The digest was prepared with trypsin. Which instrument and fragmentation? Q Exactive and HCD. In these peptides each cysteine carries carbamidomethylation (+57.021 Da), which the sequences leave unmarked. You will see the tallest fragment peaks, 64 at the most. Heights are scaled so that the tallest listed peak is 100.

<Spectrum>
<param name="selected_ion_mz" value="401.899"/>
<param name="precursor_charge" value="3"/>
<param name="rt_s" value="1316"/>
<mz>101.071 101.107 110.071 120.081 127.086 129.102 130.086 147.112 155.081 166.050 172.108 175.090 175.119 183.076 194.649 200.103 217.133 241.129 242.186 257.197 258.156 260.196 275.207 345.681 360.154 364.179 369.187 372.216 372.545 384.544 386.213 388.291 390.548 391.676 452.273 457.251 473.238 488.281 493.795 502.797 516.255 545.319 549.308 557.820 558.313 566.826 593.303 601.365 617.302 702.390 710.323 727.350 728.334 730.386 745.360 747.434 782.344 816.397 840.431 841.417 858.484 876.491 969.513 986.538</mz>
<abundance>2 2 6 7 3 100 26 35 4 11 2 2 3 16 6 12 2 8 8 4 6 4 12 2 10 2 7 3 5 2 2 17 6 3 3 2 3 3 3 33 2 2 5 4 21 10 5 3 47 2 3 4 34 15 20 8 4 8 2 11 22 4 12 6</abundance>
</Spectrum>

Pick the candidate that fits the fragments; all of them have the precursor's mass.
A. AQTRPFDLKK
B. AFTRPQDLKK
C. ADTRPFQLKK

Option: A; peptide: AQTRPFDLKK.

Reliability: confident
Annotated peaks:
- y(1)+, 147.112
- y(2)+, 275.207
- y(3)+, 388.291
- y(3)++, 194.649
- y(6)+, 747.434
- y(7)++, 452.273
- y(8)++, 502.797
- y(9)++, 566.826
- b(2)+, 200.103
- b(4)+, 457.251
- b(7)+, 816.397
- y(1)-H2O+, 129.102
- y(1)-NH3+, 130.086
- y(2)-H2O+, 257.197
- y(8)-H2O++, 493.795
- y(9)-H2O++, 557.820
- y(9)-NH3++, 558.313
- b(2)-NH3+, 183.076
- a(2)+, 172.108
- int(PFD), 360.154
- int(QTR), 386.213
- int(PFDL), 473.238
- int(RPFD), 516.255
- imm Q, 101.071
- imm K, 101.107
- imm F, 120.081